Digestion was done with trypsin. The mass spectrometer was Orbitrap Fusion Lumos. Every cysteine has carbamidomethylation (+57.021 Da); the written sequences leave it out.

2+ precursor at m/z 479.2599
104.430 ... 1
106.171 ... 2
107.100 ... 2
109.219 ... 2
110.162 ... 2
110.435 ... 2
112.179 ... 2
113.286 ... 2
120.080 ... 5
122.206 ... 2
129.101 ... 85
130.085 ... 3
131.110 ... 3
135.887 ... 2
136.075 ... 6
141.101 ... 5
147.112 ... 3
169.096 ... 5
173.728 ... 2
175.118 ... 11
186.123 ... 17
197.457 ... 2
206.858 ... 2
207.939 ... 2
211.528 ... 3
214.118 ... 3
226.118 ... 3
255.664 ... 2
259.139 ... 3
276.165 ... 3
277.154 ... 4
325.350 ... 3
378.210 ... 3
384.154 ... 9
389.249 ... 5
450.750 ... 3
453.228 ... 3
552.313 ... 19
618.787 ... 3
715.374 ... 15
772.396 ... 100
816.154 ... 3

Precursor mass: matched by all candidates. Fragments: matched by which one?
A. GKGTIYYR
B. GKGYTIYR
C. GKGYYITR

C, namely GKGYYITR.

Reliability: near certain, 99%
Fragment annotation: 136.075 imm(Y) | 169.096 b(2)-NH3+ | 175.118 y(1)+ | 186.123 b(2)+ | 226.118 b(3)-NH3+ | 259.139 y(2)-NH3+ | 276.165 y(2)+ | 277.154 internal YI | 384.154 internal GYY | 389.249 y(3)+ | 450.750 y(7)++ | 552.313 y(4)+ | 715.374 y(5)+ | 772.396 y(6)+